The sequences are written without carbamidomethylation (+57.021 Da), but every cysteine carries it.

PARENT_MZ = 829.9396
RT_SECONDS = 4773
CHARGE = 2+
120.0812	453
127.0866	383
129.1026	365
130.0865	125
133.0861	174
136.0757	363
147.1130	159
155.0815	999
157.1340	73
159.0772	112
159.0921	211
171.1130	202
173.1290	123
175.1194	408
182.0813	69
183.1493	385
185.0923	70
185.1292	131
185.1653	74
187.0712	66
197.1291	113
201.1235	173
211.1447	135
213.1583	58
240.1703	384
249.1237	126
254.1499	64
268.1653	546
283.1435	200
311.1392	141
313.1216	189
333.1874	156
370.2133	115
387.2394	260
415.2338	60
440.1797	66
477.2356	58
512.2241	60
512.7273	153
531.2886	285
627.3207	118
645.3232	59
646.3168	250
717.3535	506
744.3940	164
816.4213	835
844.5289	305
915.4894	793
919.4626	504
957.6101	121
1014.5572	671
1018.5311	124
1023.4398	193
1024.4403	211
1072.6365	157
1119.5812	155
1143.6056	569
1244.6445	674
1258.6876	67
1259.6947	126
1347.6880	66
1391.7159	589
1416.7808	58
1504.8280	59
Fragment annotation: 120.0812 [imm. F] | 127.0866 [a2] | 155.0815 [b2] | 159.0772 [internal AD-CO] | 171.1130 [internal VA] | 175.1194 [y1] | 183.1493 [internal PI-CO] | 187.0712 [internal AD] | 211.1447 [internal PI] | 240.1703 [a3] | 249.1237 [internal FT] | 268.1653 [b3] | 387.2394 [a4] | 415.2338 [b4] | 477.2356 [internal FTEV] | 531.2886 [y4] | 645.3232 [b6] | 646.3168 [y5] | 717.3535 [y6] | 744.3940 [b7] | 816.4213 [y7] | 915.4894 [y8] | 1014.5572 [y9] | 1143.6056 [y10] | 1244.6445 [y11] | 1391.7159 [y12]
Sequences that fit:
1. GPIFTEVVVADEINR, firm, 99%
Molecular formula: C74H119N19O24
Error: -1.7 ppm
Bonds covered: 11 of 14
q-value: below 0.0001
Organism: Myxococcus xanthus
Precursor neutral mass: 1657.865 Da

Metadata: Derived from Myxococcus xanthus DK 1622. Proteolysis was carried out with trypsin. Measured on Q Exactive.